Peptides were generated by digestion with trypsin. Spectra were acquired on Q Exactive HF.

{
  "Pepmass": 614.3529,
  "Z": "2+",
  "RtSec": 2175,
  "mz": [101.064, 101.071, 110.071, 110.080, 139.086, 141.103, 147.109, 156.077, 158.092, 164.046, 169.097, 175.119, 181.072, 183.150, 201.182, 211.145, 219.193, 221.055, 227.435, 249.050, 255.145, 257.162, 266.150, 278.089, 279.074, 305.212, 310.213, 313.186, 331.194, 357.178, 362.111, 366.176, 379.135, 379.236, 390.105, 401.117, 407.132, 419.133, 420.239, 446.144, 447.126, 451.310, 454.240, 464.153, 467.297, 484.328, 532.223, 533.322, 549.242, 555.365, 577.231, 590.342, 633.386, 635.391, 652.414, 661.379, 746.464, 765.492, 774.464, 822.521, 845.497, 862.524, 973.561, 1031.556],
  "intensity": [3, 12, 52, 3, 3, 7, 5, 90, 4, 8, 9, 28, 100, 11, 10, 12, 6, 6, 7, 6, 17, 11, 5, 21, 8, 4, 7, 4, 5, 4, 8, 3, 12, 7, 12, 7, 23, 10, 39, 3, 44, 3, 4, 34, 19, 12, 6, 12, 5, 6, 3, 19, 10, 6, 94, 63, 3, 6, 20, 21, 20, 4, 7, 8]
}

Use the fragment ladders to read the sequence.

In neutral form, the 2+ precursor at m/z 614.3529 has a mass of 1226.691 Da.

y ladder as read from the C-terminus, with water plus a proton (19.018) as the base:
y1 156.077: +137.059 = H
y2 255.145: +99.068 = V
y4 454.240: +199.095 = a gap consistent with A + Q
Final y -> MH+: 773.46 = a gap, left open

b ladder as read from the N-terminus, with a proton (1.007) as the base:
b1 420.239: +419.232 = D with the terminal +304.21
b2 533.322: +113.083 = L/I
b3 590.342: +57.020 = G
b4 661.379: +71.037 = A
b5 774.464: +113.085 = L/I
b6 845.497: +71.033 = A
b7 973.561: +128.064 = Q
(MH+ - H2O) less the final b ion: 236.13 = a gap consistent with H + V

The matched peptide reads [iTRAQ8plex]-DIGAIAQVH and has a calculated mass of 1226.693 Da. Caveat: nothing in these steps tells L from I.

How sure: 99%
Peak labels: 156.077 (y1+), 661.379 (b4+), 110.071 (H immonium), 420.239 (b1+), 774.464 (b5+), 845.497 (b6+), 590.342 (b3+), 255.145 (y2+), 533.322 (b2+), 101.071 (Q immonium), 633.386 (a4+), 973.561 (b7+), 313.186 (internal-IAQ), 305.212 (cleaved tag), 454.240 (y4+), 366.176 (y3-NH3+), 746.464 (a5+)